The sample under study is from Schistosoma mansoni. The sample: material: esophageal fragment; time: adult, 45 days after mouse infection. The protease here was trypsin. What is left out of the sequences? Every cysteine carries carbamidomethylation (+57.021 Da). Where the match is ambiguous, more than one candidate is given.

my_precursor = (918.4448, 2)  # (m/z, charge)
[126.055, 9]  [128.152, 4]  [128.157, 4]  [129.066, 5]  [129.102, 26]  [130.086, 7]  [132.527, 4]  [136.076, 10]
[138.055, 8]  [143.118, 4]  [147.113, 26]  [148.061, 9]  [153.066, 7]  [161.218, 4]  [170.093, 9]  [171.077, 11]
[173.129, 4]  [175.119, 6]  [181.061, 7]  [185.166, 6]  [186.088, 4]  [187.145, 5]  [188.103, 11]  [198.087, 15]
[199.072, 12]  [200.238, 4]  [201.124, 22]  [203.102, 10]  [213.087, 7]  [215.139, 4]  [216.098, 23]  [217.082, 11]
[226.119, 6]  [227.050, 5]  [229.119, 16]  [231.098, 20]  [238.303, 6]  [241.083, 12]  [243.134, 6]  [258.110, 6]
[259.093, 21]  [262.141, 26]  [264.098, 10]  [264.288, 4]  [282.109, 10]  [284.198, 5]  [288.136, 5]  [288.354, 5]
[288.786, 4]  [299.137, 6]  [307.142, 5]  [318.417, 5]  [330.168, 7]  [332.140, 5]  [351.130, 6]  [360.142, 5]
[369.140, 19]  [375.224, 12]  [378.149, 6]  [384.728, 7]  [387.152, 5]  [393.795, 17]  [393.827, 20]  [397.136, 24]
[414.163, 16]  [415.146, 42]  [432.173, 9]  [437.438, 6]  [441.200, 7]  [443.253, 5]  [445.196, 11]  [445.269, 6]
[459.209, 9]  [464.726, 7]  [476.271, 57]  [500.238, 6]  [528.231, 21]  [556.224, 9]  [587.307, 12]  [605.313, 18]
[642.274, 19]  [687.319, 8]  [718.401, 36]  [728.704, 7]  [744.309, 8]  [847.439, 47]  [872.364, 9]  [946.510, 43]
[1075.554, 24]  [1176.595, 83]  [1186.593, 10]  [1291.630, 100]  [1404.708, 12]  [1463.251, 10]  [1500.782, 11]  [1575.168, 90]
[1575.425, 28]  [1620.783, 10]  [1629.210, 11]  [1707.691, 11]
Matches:
#1 QSTDLDTEVELETLDK	almost certain
Elemental formula: C76H126N18O34; Intensity explained: 60%; Measured neutral mass: 1834.875 Da; Order not fixed by the main ion series: Q1-S2, T3-D4
Peak assignments: 129.102 -> y_1-H2O, 130.086 -> y_1-NH3, 147.113 -> y_1, 187.145 -> internal TL-CO, 188.103 -> a_2, 198.087 -> b_2-H2O, 199.072 -> b_2-NH3, 201.124 -> internal DL-CO, 203.102 -> internal TE-CO, 213.087 -> internal TE-H2O, 215.139 -> internal TL, 216.098 -> b_2, 217.082 -> internal TD, 229.119 -> internal DL, 231.098 -> internal TE, 243.134 -> internal EL, 262.141 -> y_2, 299.137 -> b_3-H2O, 330.168 -> internal TDL, 375.224 -> y_3, 414.163 -> b_4-H2O, 415.146 -> b_4-NH3, 432.173 -> b_4, 445.196 -> internal TDLD, 459.209 -> internal LDTE, 476.271 -> y_4, 528.231 -> b_5-NH3, 587.307 -> y_5-H2O, 605.313 -> y_5, 642.274 -> b_6-H2O, 718.401 -> y_6, 744.309 -> b_7-NH3, 847.439 -> y_7, 872.364 -> b_8-H2O, 946.510 -> y_8, 1075.554 -> y_9, 1176.595 -> y_10, 1291.630 -> y_11, 1404.708 -> y_12, 1620.783 -> y_14